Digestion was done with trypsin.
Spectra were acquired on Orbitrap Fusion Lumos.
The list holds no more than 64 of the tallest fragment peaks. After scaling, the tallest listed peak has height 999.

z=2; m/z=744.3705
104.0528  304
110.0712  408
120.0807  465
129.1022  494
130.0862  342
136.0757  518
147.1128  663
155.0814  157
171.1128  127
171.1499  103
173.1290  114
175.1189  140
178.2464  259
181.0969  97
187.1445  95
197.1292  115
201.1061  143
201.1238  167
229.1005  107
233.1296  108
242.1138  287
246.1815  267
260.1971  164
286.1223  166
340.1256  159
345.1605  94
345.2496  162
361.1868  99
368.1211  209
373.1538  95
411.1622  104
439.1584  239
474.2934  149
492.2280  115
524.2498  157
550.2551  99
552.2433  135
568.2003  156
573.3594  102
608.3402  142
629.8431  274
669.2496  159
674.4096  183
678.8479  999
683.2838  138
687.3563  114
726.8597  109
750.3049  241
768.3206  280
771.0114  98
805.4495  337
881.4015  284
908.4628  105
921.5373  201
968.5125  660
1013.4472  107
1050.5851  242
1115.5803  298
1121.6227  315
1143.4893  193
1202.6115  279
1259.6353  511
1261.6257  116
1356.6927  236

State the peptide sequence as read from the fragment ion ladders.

The precursor, m/z 744.3705 with charge state 2+, has neutral mass 1486.726 Da.

y series (read from the C-terminus; start 19.018, water plus a proton):
y1 147.1128: +128.0950 = K
y2 246.1815: +99.0687 = V
y3 345.2496: +99.0681 = V
y4 474.2934: +129.0438 = E
y5 573.3594: +99.0660 = V
y6 674.4096: +101.0502 = T
y7 805.4495: +131.0399 = M
y8 968.5125: +163.0630 = Y
y9 1115.5803: +147.0678 = F
y10 1202.6115: +87.0312 = S
y11 1259.6353: +57.0238 = G
y12 1356.6927: +97.0574 = P
Remaining mass between the last y ion and MH+: 131.04 = M

We read the b series from the N-terminus, starting from a proton (1.007):
b2 229.1005: +228.0932 = perhaps D + L/I, or E + V, or M + P, or N + N (order unknown)
b3 286.1223: +57.0218 = G
b4 373.1538: +87.0315 = S
b6 683.2838: +310.1300 = perhaps F + Y (order unknown)
b? 1143.4893: +460.2055 = an unassigned stretch
How far from the last b ion to MH+ minus water? 326.23 = an unassigned stretch

The peptide assignment is MPGSFYMTVEVVK, for which the calculated mass is 1486.720 Da.

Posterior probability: 0.99
Explained peaks:
M immonium	104.0528
F immonium	120.0807
y1-H2O	129.1022
y1-NH3	130.0862
Y immonium	136.0757
y1	147.1128
int(PG)	155.0814
int(TV-CO)	173.1290
a2	201.1061
int(TV)	201.1238
b2	229.1005
int(PGS)	242.1138
y2	246.1815
b3	286.1223
a4	345.1605
y3	345.2496
b4	373.1538
y4	474.2934
int(PGSFY)	552.2433
y5	573.3594
y6	674.4096
y12 2+	678.8479
b6	683.2838
y7	805.4495
y8	968.5125
y9	1115.5803
b10	1143.4893
y10	1202.6115
y11	1259.6353
y12	1356.6927